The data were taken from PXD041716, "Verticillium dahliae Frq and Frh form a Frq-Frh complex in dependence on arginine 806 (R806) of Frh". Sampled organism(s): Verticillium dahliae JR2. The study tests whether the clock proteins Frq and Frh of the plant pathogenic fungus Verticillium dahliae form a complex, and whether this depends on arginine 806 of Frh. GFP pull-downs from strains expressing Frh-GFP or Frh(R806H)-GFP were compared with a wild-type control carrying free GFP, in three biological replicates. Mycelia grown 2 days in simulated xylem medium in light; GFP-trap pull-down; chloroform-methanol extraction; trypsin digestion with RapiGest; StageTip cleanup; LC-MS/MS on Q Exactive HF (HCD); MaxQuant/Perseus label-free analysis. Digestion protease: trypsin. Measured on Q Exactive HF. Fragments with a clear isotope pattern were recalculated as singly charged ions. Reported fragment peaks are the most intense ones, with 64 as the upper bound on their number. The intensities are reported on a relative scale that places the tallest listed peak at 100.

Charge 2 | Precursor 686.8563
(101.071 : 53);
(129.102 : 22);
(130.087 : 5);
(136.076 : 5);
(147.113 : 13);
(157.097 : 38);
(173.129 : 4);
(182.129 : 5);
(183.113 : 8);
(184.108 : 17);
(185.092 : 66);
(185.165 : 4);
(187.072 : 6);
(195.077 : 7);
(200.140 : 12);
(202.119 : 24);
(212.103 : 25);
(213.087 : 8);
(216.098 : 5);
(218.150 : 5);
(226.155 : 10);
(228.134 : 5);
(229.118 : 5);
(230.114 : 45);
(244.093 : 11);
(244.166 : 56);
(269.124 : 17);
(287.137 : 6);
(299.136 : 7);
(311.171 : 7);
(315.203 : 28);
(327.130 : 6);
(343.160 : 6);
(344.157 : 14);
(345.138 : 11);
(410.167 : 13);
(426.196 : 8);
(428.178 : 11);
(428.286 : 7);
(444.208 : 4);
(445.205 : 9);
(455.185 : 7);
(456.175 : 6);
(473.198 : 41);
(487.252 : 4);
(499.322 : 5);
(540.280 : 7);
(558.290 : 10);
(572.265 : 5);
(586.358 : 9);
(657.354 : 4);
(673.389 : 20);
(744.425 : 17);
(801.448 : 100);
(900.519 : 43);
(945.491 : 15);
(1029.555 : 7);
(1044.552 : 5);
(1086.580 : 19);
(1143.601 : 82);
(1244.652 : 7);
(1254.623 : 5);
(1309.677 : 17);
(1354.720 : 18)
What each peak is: 147.113 = y1 +K; 244.166 = y2 +P; 315.203 = y3 +A; 428.286 = y4 +L; 499.322 = y5 +A; 586.358 = y6 +S; 673.389 = y7 +S; 744.425 = y8 +A; 801.448 = y9 +G; 900.519 = y10 +V; 1029.555 = y11 +E; 1086.580 = y12 +G; 1143.601 = y13 +G; 1244.652 = y14 +T; 230.114 = b2 +(cam)-AT; 287.137 = b3 +G; 344.157 = b4 +G; 473.198 = b5 +E; 572.265 = b6 +V; 129.102 = y1-H2O; 130.087 = y1-NH3; 226.155 = y2-H2O; 212.103 = b2-H2O; 269.124 = b3-H2O; 455.185 = b5-H2O; 101.071 = a1; 202.119 = a2; 445.205 = a5; 157.097 = internal VG; 187.072 = internal GE; 216.098 = internal TGG; 228.134 = internal VGA; 229.118 = internal EV; 244.093 = internal GGE; 343.160 = internal GGEV; 345.138 = internal TGGE
Ranked matches:
- (cam)-ATGGEVGASSALAPK (leaning, 75%)